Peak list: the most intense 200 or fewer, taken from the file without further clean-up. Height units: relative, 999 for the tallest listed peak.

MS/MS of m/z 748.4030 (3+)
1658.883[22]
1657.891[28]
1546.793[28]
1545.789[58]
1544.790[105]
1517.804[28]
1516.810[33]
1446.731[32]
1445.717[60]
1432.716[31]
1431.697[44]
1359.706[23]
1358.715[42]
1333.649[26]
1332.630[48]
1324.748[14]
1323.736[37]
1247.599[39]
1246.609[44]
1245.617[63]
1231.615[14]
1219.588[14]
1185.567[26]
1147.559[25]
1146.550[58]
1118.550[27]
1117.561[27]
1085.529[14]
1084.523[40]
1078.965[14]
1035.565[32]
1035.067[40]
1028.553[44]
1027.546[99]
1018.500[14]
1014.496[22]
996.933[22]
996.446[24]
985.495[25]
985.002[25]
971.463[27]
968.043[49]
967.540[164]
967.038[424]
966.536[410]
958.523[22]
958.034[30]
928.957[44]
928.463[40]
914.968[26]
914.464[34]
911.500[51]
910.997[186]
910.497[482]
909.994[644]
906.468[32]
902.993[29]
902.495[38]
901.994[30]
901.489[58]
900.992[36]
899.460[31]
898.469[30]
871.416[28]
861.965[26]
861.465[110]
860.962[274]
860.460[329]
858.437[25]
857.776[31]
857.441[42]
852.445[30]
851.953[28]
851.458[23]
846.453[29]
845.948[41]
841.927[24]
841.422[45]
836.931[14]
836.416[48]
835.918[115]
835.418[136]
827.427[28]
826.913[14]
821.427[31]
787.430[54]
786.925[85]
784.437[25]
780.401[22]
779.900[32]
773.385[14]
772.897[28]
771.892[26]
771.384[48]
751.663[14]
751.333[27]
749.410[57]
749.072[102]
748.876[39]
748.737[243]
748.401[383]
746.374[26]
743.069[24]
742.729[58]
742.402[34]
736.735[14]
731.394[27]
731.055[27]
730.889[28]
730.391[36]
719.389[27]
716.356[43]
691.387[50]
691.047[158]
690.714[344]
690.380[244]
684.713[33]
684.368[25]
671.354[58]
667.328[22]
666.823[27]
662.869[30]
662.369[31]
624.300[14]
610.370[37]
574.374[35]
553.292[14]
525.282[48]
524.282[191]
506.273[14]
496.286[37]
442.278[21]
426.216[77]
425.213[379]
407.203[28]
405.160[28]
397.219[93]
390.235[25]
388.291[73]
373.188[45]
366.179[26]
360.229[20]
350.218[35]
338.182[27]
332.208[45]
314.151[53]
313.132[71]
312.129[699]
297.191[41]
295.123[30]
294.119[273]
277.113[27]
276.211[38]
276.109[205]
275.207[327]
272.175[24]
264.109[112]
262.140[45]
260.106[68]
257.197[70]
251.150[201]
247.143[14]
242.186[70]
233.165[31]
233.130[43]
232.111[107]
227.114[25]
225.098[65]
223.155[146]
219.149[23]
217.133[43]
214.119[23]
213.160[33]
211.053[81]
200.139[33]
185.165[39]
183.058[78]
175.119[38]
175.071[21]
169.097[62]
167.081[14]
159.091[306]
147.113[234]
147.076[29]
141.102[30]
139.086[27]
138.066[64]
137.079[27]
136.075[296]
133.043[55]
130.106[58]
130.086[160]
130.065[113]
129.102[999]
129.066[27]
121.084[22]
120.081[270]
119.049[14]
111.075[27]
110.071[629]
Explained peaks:
* 147.113 = y1+ +K
* 275.207 = y2+ +K
* 388.291 = y3+ +I
* 574.374 = y4+ +W
* 730.391 = y11++
* 786.925 = y12++ +I
* 860.460 = y13++ +F
* 909.994 = y14++ +V
* 966.536 = y15++ +L
* 1035.067 = y16++ +H
* 690.380 = y16+++
* 719.389 = y17+++ +S
* 175.071 = b2+ +SS
* 312.129 = b3+ +H
* 425.213 = b4+ +L
* 524.282 = b5+ +V
* 671.354 = b6+ +F
* 784.437 = b7+ +I
* 898.469 = b8+ +N
* 771.384 = b13++
* 835.418 = b14++ +Q
* 928.463 = b15++ +W
* 985.002 = b16++ +I
* 129.102 = y1-H2O+
* 130.086 = y1-NH3+
* 257.197 = y2-H2O+
* 851.458 = y13-H2O++
* 851.953 = y13-NH3++
* 900.992 = y14-H2O++
* 901.489 = y14-NH3++
* 294.119 = b3-H2O+
* 407.203 = b4-H2O+
* 506.273 = b5-H2O+
* 147.076 = a2+
* 397.219 = a4+
* 496.286 = a5+
* 742.402 = parent-H2O+++
* 742.729 = parent-NH3+++
* 748.401 = parent+++
* 185.165 = int LV-CO
* 213.160 = int LV
* 219.149 = int VF-CO
* 223.155 = int HL-CO
* 225.098 = int SH
* 242.186 = int IK
* 247.143 = int VF
* 251.150 = int HL
* 338.182 = int SHL
* 350.218 = int HLV
* 360.229 = int LVF
* 110.071 = Imm-H
* 120.081 = Imm-F
* 159.091 = Imm-W
* 111.075 = Imm-H M+1
* 121.084 = Imm-F M+1
* 130.106 = y1-H2O+ M+1
* 276.211 = y2+ M+1
* 295.123 = b3-H2O+ M+1
* 313.132 = b3+ M+1
* 426.216 = b4+ M+1
* 525.282 = b5+ M+1
* 690.714 = y16+++ M+1
* 691.047 = y16+++ M+2
* 691.387 = y16+++ M+3
* 730.889 = y11++ M+1
* 731.394 = y11++ M+2
* 743.069 = parent-NH3+++ M+1
* 748.737 = parent+++ M+1
* 749.072 = parent+++ M+2
* 749.410 = parent+++ M+3
* 771.892 = b13++ M+1
* 787.430 = y12++ M+1
* 835.918 = b14++ M+1
* 836.416 = b14++ M+2
* 860.962 = y13++ M+1
* 861.465 = y13++ M+2
* 861.965 = y13++ M+3
* 901.994 = y14-NH3++ M+1
* 902.495 = y14-NH3++ M+2
* 902.993 = y14-NH3++ M+3
* 910.497 = y14++ M+1
* 910.997 = y14++ M+2
* 911.500 = y14++ M+3
* 928.957 = b15++ M+1
* 967.038 = y15++ M+1
* 967.540 = y15++ M+2
* 968.043 = y15++ M+3
* 1035.565 = y16++ M+1
Suggested sequence: SSHLVFINTREEQQWIKK
ID confidence: 0.99
Mods: none
Theoretical neutral mass: 2242.1859 Da
Intensity explained: 73%
Organism: Homo sapiens
Precursor neutral mass: 2242.187 Da
Residues whose order the peaks leave open: T9-Q13

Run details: The sample under study is from Homo sapiens. Sample conditions: material: urine; clinical group: healthy; extract: protein fraction (ultrafiltration retentate, digested); fraction: fraction 7-9; method: LC-MS/MS, Q Exactive. These are HCD spectra.